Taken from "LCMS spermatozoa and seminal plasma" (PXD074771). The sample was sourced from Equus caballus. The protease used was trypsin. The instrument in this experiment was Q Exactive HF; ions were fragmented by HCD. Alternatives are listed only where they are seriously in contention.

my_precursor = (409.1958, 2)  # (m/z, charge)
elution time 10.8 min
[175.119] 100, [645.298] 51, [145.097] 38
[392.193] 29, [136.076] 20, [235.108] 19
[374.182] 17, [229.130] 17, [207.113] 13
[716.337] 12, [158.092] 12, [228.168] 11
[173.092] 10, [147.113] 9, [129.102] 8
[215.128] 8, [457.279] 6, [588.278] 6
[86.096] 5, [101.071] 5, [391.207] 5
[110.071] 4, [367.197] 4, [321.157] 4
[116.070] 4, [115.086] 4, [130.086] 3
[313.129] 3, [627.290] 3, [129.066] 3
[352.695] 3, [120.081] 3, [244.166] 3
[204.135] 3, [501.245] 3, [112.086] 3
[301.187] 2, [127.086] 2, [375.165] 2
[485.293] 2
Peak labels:
- y(1)+ +R, 175.119
- y(3)+ +YY, 501.245
- y(4)+ +S, 588.278
- y(5)+ +G, 645.298
- y(6)+ +A, 716.337
- b(2)+ +TA, 173.092
- y(1)-NH3+, 158.092
- y(2)-NH3+, 321.157
- y(5)-H2O+, 627.290
- a(2)+, 145.097
- internal AG-CO, 101.071
- internal AG, 129.066
- imm(R-NH3), 112.086
- imm(Y), 136.076
Possible sequences:
#1 TAGSYYR (almost certain)
Mods: none
Calculated mass: 816.3766 Da
Mass error: +0.5 ppm
Explained intensity: 59%
Cleavages seen: 5 of 6
Organism: Equus caballus
Neutral mass: 816.377 Da
Stretches of unproven order: none